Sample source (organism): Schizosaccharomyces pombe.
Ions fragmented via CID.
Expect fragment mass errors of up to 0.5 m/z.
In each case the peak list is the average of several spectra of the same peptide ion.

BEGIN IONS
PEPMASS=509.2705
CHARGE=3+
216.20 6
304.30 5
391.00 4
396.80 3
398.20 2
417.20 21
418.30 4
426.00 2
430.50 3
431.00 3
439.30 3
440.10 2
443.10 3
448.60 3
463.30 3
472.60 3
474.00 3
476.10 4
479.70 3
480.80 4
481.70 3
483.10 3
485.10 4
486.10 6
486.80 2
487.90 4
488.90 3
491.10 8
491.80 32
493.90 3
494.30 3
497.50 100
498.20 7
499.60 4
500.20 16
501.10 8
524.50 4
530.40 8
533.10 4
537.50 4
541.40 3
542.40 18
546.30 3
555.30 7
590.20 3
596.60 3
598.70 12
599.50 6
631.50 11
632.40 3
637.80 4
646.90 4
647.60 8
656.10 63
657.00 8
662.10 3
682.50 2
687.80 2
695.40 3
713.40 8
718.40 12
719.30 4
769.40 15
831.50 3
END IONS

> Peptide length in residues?
Number of residues: 13.

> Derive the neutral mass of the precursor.
Mass (neutral) 1524.790 Da, computed as (m/z − 1.00728) × 3.

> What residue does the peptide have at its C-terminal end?
R (arginine).

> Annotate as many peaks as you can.
304.30 = y2, 417.20 = y3, 631.50 = y5, 718.40 = y6, 831.50 = y7, 542.40 = y9(2+), 598.70 = y10(2+), 656.10 = y11(2+), 216.20 = b2, 695.40 = b6, 418.30 = y3 13C, 632.40 = y5 13C, 719.30 = y6 13C

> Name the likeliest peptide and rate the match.
TNNIDHLSTILER
Estimated probability: 0.99

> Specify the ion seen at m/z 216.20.
The peak at m/z 216.20 is b2: the first 2 residues (TN), charge 1+.

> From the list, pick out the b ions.
b2 and b6.